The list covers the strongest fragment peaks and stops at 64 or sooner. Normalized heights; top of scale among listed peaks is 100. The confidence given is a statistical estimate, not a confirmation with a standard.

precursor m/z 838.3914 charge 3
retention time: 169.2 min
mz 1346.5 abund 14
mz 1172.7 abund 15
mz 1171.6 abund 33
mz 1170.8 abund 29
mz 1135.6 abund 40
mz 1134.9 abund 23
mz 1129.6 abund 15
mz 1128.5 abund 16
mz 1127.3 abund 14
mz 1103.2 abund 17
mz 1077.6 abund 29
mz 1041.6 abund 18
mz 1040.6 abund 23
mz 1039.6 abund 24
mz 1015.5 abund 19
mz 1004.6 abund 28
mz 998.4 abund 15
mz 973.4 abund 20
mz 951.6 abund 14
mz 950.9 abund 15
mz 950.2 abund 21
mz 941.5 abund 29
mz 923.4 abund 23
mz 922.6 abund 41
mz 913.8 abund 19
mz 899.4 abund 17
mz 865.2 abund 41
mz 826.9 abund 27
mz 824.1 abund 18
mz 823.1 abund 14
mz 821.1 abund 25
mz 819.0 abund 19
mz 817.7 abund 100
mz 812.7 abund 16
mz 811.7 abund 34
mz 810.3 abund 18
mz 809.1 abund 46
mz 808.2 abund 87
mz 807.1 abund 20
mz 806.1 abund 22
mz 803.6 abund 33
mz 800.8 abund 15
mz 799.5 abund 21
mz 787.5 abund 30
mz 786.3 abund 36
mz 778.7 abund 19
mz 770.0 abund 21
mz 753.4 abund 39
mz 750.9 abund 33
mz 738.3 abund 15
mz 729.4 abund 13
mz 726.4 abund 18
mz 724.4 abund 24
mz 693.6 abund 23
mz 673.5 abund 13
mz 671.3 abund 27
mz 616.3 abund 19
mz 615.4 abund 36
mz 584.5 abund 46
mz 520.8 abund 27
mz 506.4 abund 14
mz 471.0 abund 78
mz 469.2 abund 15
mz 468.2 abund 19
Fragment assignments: y5 at 671.3, y6 +D at 786.3, y7 +L at 899.4, y9 +ND at 1128.5, y10 +W[+31.9898] at 1346.5, y15++ at 950.2, b2 +[+229.1629]-TH at 468.2, b3 +F at 615.4, b6++ +PLD at 471.0, b7 +V at 1039.6, b8++ +Q at 584.5, b9++ +W[+31.9898] at 693.6, b11++ +ND at 808.2, b16++ at 1134.9, b3 iso1 at 616.3
Matches: {"[+229.1629]-THFPLDVQW[+31.9898]NDLDYM[+15.9949]DAR": "90%"}
Theoretical neutral mass: 2512.1532 Da | Precursor mass error: -0.3 ppm | Matched intensity: 29% | Bond coverage: 10 of 17 | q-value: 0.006 | Observed mass: 2512.152 Da | Order not shown by the fragments: T1-H2, P4-D6, N10-D11, Y14-D16, A17-R18

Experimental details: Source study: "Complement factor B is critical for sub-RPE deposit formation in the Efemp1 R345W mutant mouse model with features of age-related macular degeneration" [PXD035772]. The origin of the sample is Mus musculus. Digestion: trypsin. Peptides were fragmented with CID and the spectra were recorded on Orbitrap Fusion Lumos. Fragments were measured at unit resolution, so match them within 0.5 m/z.